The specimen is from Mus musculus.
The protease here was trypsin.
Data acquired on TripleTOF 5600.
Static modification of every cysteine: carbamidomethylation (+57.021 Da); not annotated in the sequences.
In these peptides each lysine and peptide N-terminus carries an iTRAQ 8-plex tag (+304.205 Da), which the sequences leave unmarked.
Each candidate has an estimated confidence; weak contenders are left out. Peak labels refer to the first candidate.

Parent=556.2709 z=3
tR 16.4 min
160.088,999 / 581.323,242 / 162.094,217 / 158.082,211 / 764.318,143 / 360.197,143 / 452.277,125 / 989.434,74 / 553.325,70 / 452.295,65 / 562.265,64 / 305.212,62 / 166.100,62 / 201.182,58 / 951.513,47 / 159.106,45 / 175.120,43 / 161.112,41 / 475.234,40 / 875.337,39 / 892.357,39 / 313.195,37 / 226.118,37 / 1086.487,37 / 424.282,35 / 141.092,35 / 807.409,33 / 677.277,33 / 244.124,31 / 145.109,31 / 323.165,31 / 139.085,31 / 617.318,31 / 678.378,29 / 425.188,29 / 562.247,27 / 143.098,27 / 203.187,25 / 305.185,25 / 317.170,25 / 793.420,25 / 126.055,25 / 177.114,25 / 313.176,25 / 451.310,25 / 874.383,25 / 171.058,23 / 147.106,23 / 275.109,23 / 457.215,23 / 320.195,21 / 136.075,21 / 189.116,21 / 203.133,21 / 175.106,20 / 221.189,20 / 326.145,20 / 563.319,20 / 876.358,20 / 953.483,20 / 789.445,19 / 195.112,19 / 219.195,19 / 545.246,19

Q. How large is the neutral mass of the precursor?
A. M = (m/z − 1.00728) × 3 = 1665.791 Da.

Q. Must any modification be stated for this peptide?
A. No modification to report.

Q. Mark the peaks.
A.
ion	m/z
y1 +R	175.120
y3 +GQ	360.197
y4 +D	475.234
y5 +S	562.265
y6 +D	677.277
y7 +S	764.318
y9 +PQ	989.434
y10 +P	1086.487
b1 +F	452.277
b2 +E	581.323
b3 +P	678.378
y4-H2O	457.215
y8-NH3	875.337
b2-H2O	563.319
a1	424.282
a2	553.325
intact tag	305.212

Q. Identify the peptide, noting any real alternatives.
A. FEPPQSDSDGQR (0.99)

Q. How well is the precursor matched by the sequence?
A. The m/z should be 556.2707 in theory, so the error is +0.4 ppm.

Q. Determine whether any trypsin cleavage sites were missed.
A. None.

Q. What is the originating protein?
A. U2 snRNP-associated SURP motif-containing protein (U2surp, Q6NV83), residues 231 to 242.